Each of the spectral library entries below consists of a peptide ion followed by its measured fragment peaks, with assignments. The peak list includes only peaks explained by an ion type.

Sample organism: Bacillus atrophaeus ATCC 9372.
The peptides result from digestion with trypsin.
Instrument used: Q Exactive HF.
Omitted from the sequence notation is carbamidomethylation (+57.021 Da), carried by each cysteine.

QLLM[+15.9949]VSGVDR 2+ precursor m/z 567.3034
84.045=79 imm(Q-NH3)
86.097=999 imm(L/I)
88.040=75 imm(D)
101.071=147 a1
175.119=430 y1
214.154=519 a2
224.138=290 b2-H2O
242.149=244 b2
261.126=118 int(LM[+15.9949])
290.144=85 y2
337.219=86 b3-H2O
338.207=472 b3-NH3
355.233=117 b3
414.728=120 y8-CH4SO 2+
446.235=245 y4
446.730=81 y8 2+
485.245=200 b4-NH3
533.267=848 y5
558.298=782 precursor-H2O 2+
632.333=738 y6
715.373=319 y7-CH4SO
779.366=316 y7
828.454=441 y8-CH4SO
892.445=244 y8
Conf.: 99%

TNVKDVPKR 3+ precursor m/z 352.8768
74.061=999 a1
84.081=390 imm(K-NH3)
175.119=467 y1
200.637=300 y3 2+
216.098=279 b2
250.171=371 y4 2+
371.732=344 y6 2+
400.267=904 y3
421.265=413 y7 2+
499.333=405 y4
558.290=219 b5
614.362=591 y5
742.455=132 y6
Conf.: 99%